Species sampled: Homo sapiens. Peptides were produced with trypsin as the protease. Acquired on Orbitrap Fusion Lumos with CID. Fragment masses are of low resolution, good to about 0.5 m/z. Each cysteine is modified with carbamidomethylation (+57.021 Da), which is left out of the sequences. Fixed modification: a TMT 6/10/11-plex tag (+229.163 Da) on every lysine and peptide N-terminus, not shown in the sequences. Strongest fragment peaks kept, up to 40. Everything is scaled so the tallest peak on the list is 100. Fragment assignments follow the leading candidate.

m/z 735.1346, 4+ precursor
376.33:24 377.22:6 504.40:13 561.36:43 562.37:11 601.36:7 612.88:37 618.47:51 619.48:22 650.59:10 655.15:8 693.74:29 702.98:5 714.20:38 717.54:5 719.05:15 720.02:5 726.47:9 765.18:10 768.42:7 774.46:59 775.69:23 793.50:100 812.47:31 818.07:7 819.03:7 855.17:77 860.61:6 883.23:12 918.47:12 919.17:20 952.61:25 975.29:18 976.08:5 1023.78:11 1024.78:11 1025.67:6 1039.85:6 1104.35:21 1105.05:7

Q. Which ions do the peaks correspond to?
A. y1 (376.33); y2 (504.40); y3 (561.36); y4 (618.47); y6 (860.61); b10^2 (655.15); b11^2 (719.05); b14^2 (883.23); b15^2 (918.47); b15^3 (612.88); b16^2 (975.29); b16^3 (650.59); b17^2 (1039.85); b17^3 (693.74); b18^2 (1104.35); b19^3 (774.46); b20^3 (793.50); b21^3 (812.47); b22^3 (855.17); y4-NH3 (601.36); y1+i (377.22); y3+i (562.37)

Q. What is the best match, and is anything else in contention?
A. VHSHSAEMEAQLSQALEELGGQK (very strong)